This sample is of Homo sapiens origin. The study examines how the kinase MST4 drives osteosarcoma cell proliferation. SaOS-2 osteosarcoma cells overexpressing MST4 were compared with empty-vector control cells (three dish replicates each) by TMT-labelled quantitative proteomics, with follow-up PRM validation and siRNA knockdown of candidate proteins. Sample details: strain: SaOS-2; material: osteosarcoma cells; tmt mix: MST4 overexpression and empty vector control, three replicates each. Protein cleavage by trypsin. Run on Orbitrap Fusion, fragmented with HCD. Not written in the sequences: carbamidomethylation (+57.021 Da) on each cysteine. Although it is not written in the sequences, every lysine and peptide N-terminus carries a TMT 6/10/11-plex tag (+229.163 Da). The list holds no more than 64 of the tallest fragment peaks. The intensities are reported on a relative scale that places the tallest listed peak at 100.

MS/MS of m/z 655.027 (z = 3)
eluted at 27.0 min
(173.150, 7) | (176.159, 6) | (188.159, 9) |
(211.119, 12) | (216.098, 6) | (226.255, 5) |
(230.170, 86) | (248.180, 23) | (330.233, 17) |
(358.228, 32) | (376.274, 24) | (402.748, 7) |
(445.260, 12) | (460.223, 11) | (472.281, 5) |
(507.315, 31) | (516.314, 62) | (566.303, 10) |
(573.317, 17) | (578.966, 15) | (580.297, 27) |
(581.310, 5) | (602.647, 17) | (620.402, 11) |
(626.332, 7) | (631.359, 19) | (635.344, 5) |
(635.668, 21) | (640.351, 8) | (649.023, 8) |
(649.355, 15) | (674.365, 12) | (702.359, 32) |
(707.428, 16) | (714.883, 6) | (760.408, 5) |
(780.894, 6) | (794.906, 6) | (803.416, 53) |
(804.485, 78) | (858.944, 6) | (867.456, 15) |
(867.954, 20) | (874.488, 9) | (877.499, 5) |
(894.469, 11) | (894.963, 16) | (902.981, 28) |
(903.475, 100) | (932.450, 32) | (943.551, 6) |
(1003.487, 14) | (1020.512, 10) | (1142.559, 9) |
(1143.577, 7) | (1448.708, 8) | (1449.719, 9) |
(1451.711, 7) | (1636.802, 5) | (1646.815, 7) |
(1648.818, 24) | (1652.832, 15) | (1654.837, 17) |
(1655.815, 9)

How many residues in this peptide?
The peptide has 13 residues.

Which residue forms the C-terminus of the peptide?
Lysine, i.e. K.

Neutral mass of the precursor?
M = (m/z − 1.00728) × 3 = 1962.059 Da.

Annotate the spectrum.
y1 at 376.274; y2 at 507.315; y3 at 620.402; y4 at 707.428; y5 at 804.485; y5 2+ at 402.748; y7 2+ at 516.314; y9 2+ at 631.359; b1 at 358.228; b2 at 445.260; b3 at 573.317; b4 at 702.359; b5 at 803.416; b6 at 932.450; b7 at 1003.487; b8 2+ at 580.297; y6-NH3 at 943.551; y6-NH3 2+ at 472.281; y12-NH3 2+ at 794.906; b8-NH3 at 1142.559; a1 at 330.233; a4 at 674.365; prec-H2O 3+ at 649.023; prec-NH3 3+ at 649.355; internal-SQ at 216.098; intact tag at 230.170

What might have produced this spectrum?
QSQETEARPSIMK [0.99]